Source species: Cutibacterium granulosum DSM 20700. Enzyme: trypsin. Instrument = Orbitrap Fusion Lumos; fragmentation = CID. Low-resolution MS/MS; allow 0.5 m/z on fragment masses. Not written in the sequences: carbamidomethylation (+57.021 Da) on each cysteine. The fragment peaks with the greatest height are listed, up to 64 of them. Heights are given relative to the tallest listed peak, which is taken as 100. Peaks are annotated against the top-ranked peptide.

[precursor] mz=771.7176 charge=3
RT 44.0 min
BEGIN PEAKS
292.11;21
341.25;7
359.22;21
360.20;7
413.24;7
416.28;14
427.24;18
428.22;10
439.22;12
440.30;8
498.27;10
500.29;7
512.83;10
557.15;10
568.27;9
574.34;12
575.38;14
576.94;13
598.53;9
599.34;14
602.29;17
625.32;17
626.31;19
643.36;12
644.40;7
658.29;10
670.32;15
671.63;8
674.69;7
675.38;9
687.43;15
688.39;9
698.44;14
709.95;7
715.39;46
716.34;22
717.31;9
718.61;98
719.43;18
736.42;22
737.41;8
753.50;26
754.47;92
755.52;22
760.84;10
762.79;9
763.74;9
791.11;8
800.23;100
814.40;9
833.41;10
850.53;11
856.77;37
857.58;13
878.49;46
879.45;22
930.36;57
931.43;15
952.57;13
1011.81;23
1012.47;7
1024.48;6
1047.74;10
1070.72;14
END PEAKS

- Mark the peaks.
  - y3, 427.24
- y4, 498.27
- y5, 599.34
- y7, 814.40
- y9, 1024.48
- y9^2, 512.83
- y10^2, 576.94
- y13^2, 718.61
- y14^2, 800.23
- y15^2, 856.77
- y16^2, 930.36
- y17^2, 1011.81
- b3, 292.11
- b5, 602.29
- b6, 715.39
- b7, 878.49
- b18^2, 1012.47
- y14-H2O^2, 791.11
- a5, 574.34
- b6 M+1, 716.34
- b7 M+1, 879.45

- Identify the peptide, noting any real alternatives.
  GYAYFLYPADKPISQTAHDR - 0.99

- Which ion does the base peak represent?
  It is y14^2 at m/z 800.23: the last 14 residues (YPADKPISQTAHDR), charge 2+.

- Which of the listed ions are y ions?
  y3, y4, y5, y7, y9, y10, y13, y14, y15, y16 and y17.

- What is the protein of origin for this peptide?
  Transcription-repair-coupling factor (mfd, A0A9X5LSN5), residues 969 to 988; number of other genes with the same peptide: 1.

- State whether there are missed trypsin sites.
  There are none.